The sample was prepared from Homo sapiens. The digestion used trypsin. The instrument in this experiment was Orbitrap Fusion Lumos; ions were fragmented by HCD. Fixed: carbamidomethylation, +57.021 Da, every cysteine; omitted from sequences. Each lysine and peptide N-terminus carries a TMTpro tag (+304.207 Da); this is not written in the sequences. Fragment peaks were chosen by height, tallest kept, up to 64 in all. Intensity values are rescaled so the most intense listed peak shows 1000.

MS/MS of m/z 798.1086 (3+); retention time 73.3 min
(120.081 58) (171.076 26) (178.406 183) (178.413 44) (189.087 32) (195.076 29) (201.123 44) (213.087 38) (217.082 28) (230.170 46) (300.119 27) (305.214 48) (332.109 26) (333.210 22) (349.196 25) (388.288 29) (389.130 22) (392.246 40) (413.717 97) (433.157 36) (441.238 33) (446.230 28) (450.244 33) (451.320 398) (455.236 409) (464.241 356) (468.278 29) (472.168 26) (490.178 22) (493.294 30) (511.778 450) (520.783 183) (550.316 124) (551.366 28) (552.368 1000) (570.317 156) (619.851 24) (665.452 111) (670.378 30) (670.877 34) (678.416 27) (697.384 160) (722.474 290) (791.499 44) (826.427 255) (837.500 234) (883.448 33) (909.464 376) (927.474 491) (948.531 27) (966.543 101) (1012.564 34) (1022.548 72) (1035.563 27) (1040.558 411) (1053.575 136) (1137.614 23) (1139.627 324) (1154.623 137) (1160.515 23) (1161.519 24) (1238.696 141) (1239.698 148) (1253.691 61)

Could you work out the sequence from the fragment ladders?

The 3+ precursor at m/z 798.1086 corresponds to a neutral mass of 2391.304 Da.

y fragments, read from the C-terminus, starting with one water and one proton (19.018):
y1 451.320: +432.302 = K(+304.21)
y2 552.368: +101.048 = T
y3 665.452: +113.084 = L/I
y4 722.474: +57.022 = G
y5 837.500: +115.026 = D
y6 966.543: +129.043 = E
y7 1053.575: +87.032 = S
y8 1154.623: +101.048 = T
y9 1253.691: +99.068 = V
MH+ minus the last y ion: 1138.62 = a gap of unknown composition

The b ions, taken from the N-terminus, build up from a proton (1.007):
b1 392.246: +391.239 = S with the terminal +304.21
b2 493.294: +101.048 = T
b3 550.316: +57.022 = G
b4 697.384: +147.068 = F
b5 826.427: +129.043 = E
b6 927.474: +101.047 = T
b7 1040.558: +113.084 = L/I
b8 1139.627: +99.069 = V
b9 1238.696: +99.069 = V

Match = STGFETLVVTSEDGITK, mass (calc.) = 2391.303 Da. The steps do not tell L from I, so the letters chosen there are not shown by the ladders.

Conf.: very strong, 99%
What each peak is: immonium F = 120.081, internal TS-H2O = 171.076, internal TS = 189.087, internal VT = 201.123, internal SE = 217.082, tag ion = 305.214, internal SED = 332.109, internal SEDG = 389.130, b1 = 392.246, internal TSED = 433.157, y1 = 451.320, b2 = 493.294, b3 = 550.316, y2 = 552.368, y3 = 665.452, b4 = 697.384, y4 = 722.474, b5 = 826.427, y5 = 837.500, b6-H2O = 909.464, b6 = 927.474, y6-H2O = 948.531, y6 = 966.543, a7 = 1012.564, b7-H2O = 1022.548, y7-H2O = 1035.563, b7 = 1040.558, y7 = 1053.575, b8 = 1139.627, y8 = 1154.623, b9 = 1238.696, b9 13C = 1239.698, y9 = 1253.691